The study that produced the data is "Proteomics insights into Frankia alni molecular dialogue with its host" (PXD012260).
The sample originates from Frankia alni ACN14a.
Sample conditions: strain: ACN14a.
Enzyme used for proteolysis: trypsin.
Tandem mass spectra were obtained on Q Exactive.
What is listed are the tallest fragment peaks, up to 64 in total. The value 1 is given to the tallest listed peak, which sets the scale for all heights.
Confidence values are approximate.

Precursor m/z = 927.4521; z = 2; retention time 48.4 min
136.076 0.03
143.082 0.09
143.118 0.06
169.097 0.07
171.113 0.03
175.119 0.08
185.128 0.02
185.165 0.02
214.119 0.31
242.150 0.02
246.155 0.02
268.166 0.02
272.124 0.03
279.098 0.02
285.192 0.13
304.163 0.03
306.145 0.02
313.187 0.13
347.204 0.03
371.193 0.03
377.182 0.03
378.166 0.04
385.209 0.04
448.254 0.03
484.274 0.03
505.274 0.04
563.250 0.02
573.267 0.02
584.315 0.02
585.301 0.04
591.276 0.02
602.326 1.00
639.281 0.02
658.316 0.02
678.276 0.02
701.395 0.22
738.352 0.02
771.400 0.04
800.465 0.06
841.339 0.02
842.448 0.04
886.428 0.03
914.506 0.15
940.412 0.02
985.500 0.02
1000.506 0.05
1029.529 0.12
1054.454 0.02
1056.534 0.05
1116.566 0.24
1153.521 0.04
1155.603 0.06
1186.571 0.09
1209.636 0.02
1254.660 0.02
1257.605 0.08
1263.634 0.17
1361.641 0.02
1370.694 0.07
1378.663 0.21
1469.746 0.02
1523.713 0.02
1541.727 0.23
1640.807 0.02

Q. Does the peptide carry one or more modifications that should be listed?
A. No, nothing to report.

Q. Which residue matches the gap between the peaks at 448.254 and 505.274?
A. The residue matching the gap of 57.020 is glycine (G), residue mass 57.021.

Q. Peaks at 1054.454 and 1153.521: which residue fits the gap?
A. Subtraction gives 99.067, which matches the residue mass of valine (V) (99.068).

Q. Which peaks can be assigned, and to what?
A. 175.119 -> y(1); 246.155 -> y(2); 347.204 -> y(3); 448.254 -> y(4); 505.274 -> y(5); 602.326 -> y(6); 701.395 -> y(7); 800.465 -> y(8); 914.506 -> y(9); 1029.529 -> y(10); 1116.566 -> y(11); 1263.634 -> y(12); 1378.663 -> y(13); 1541.727 -> y(14); 1640.807 -> y(15); 143.082 -> b(2); 214.119 -> b(3); 313.187 -> b(4); 591.276 -> b(6); 738.352 -> b(7); 940.412 -> b(9); 1054.454 -> b(10); 1153.521 -> b(11); 584.315 -> y(6)-H2O; 585.301 -> y(6)-NH3; 1361.641 -> y(13)-NH3; 1523.713 -> y(14)-H2O; 573.267 -> b(6)-H2O; 285.192 -> a(4); 143.118 -> internal AV-CO; 171.113 -> internal AV; 242.150 -> internal AAV; 279.098 -> internal YD; 378.166 -> internal VYD; 136.076 -> imm(Y)

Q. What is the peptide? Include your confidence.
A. AAAVYDFSDNVVPGTTAR
How sure: very strong, 99%
Close rivals: nothing close
Probably mixed in: LAEAGGTVVAVDLPAADER (2+), giving 185.128 -> b(2); 304.163 -> y(2); 385.209 -> b(4); 658.316 -> y(6); 771.400 -> y(7); 886.428 -> y(8); 985.500 -> y(9); 1056.534 -> y(10); 1155.603 -> y(11)